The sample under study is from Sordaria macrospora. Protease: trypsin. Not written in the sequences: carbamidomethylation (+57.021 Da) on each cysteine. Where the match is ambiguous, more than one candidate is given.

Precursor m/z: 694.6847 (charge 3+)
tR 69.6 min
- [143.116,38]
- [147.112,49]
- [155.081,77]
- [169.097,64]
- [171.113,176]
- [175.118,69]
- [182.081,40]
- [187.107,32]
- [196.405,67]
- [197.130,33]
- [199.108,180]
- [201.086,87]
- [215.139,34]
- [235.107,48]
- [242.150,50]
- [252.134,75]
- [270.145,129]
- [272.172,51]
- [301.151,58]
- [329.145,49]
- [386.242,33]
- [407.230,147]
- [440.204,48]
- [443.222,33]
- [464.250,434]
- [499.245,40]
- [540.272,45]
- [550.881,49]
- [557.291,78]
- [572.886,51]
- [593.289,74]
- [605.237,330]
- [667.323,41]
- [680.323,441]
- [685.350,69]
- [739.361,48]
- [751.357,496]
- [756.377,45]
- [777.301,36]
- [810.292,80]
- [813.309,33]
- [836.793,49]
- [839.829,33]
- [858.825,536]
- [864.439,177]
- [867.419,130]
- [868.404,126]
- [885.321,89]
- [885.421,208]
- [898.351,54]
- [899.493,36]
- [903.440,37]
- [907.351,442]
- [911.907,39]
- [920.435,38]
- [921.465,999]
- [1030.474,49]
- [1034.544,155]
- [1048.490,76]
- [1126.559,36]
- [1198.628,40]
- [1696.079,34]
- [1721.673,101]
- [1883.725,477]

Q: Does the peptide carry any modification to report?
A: No modifications to list.

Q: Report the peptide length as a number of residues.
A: Residues: 19.

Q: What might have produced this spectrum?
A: QLTDVQAEYLGLASEGPYK
Posterior probability: 99%
Other contenders: -

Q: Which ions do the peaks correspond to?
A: internal LG-CO = 143.116, y1 = 147.112, internal GP = 155.081, internal LG = 171.113, internal LT-H2O = 197.130, internal AE = 201.086, internal LT = 215.139, b2 = 242.150, internal QAE = 329.145, y3 = 407.230, y4 = 464.250, b5-NH3 = 540.272, b5 = 557.291, y5 = 593.289, y6 = 680.323, b6 = 685.350, b7-NH3 = 739.361, y7 = 751.357, b7 = 756.377, y8 = 864.439, b8-H2O = 867.419, b8-NH3 = 868.404, b8 = 885.421, y9-H2O = 903.440, y9 = 921.465, b9-H2O = 1030.474, y10 = 1034.544, b9 = 1048.490

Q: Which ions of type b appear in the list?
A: b2, b5, b6, b7, b8 and b9.

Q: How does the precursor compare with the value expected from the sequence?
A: Since the calculated m/z is 694.6845, the error works out to +0.3 ppm.